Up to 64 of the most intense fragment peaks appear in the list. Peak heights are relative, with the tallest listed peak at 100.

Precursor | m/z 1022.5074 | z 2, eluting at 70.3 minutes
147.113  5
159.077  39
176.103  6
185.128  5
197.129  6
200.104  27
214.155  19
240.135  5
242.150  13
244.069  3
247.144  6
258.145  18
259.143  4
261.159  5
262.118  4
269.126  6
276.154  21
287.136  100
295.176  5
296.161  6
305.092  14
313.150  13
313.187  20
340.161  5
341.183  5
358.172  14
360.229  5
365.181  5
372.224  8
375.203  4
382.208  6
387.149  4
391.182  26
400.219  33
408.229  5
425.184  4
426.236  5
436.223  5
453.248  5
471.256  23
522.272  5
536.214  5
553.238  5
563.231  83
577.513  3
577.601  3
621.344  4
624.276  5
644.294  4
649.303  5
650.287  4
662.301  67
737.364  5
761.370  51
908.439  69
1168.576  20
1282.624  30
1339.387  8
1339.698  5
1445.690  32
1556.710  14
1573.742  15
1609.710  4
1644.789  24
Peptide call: SAQLAQYNFIFVVGDDEK (secure)
Elemental formula: C93H138N22O30
Monoisotopic mass: 2042.9949 Da
Error: +2.6 ppm
Share of listed intensity explained: 85%
From protein: threonine--tRNA ligase (SMACR_03505, A0A8S8ZFC1)
Observed mass: 2043.000 Da
Assignments: 147.113 -> y1 | 159.077 -> b2 | 185.128 -> int LA | 200.104 -> int AQ | 214.155 -> int QL-CO | 242.150 -> int QL | 247.144 -> int FV | 258.145 -> y2-H2O | 259.143 -> a3 | 261.159 -> int FI | 262.118 -> int NF | 269.126 -> b3-H2O | 276.154 -> y2 | 287.136 -> b3 | 313.187 -> int AQL | 360.229 -> int IFV | 372.224 -> a4 | 375.203 -> int NFI | 382.208 -> b4-H2O | 387.149 -> int VGDD | 391.182 -> y3 | 400.219 -> b4 | 408.229 -> int FIF | 425.184 -> int YNF | 453.248 -> b5-H2O | 471.256 -> b5 | 522.272 -> int NFIF | 553.238 -> int QYNF | 563.231 -> y5 | 644.294 -> y6-H2O | 662.301 -> y6 | 761.370 -> y7 | 908.439 -> y8 | 1168.576 -> y10 | 1282.624 -> y11 | 1445.690 -> y12 | 1556.710 -> y13-NH3 | 1573.742 -> y13 | 1644.789 -> y14

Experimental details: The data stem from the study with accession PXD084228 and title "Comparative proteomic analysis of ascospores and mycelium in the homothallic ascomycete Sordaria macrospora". Species: Sordaria macrospora. Proteolysis: trypsin. Run on Q Exactive HF, fragmented with HCD.